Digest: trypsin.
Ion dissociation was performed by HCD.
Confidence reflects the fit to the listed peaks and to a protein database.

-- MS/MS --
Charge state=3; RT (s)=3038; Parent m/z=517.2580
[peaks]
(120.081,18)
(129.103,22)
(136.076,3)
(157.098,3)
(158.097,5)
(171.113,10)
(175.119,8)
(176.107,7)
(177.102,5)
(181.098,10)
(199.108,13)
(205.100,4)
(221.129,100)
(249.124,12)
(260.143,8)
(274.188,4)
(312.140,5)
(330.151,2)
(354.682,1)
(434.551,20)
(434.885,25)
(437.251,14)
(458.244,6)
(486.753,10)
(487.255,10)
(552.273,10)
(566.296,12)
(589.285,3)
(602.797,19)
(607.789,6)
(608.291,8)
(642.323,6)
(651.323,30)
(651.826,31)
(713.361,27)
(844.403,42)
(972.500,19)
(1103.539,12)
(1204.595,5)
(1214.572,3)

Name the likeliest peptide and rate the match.
TFPTMKMFEYVR
Est. probability: 0.99

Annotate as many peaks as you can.
221.129 = a2, 844.403 = y6, 651.826 = y10^2 isotope, 651.323 = y10^2, 713.361 = y5, 434.885 = y10^3 isotope, 434.551 = y10^3, 972.500 = y7, 602.797 = y9^2, 120.081 = Imm-F, 437.251 = y3, 199.108 = internal PT, 249.124 = b2, 1103.539 = y8, 566.296 = y4, 171.113 = internal PT-CO, 552.273 = y8^2, 487.255 = y7^2 isotope, 486.753 = y7^2, 181.098 = internal PT-H2O, 175.119 = y1, 260.143 = internal MK, 458.244 = internal PTMK, 642.323 = y10-H2O^2, 1204.595 = y9, 312.140 = internal PTM-H2O, 274.188 = y2, 589.285 = internal PTMKM, 136.076 = Imm-Y, 330.151 = internal PTM